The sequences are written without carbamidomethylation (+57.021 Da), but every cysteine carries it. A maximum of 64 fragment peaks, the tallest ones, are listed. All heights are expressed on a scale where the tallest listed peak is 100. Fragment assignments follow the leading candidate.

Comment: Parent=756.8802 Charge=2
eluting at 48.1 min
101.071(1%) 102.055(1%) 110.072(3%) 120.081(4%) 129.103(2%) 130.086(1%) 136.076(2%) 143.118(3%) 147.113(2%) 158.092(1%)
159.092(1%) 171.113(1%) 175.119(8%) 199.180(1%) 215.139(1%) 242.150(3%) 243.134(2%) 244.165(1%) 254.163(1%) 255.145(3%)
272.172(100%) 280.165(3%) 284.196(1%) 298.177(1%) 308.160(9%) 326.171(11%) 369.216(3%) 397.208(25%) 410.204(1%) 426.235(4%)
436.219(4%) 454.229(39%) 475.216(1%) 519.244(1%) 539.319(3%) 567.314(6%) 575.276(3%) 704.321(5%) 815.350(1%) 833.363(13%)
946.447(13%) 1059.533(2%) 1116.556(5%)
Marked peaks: imm Q (101.07) | imm E (102.06) | int GL-CO (143.12) | y1-NH3 (158.09) | int GL (171.11) | y1 (175.12) | int TL (215.14) | int LAG (242.15) | int IE (243.13) | y2-H2O (254.16) | y2-NH3 (255.15) | y2 (272.17) | int GLI (284.20) | a3 (298.18) | b3-H2O (308.16) | b3 (326.17) | a4 (369.22) | b4 (397.21) | a5 (426.24) | b5-H2O (436.22) | b5 (454.23) | a6 (539.32) | b6 (567.31) | y5 (575.28) | y6 (704.32) | y7-H2O (815.35) | y7 (833.36) | y8 (946.45) | y9 (1059.53) | y10 (1116.56)
Proposed sequence: (-17.03)-QTLAGLIEETSDPR
Conf.: 0.99
Other possibilities: none
PTMs: cyclisation to pyroglutamate on the N-terminus; Formula: C64H105N17O25; Theoretical neutral mass: 1511.7468 Da; Backbone bonds with an ion: 9 of 13; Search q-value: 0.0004; Neutral mass: 1511.746 Da; Order taken from the database: Q1-L3, T10-D12

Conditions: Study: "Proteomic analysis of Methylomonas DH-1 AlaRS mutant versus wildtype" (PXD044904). The specimen is from Methylomonas sp. Proteolysis was carried out with trypsin. Instrument: Q Exactive Plus (fragmentation by HCD).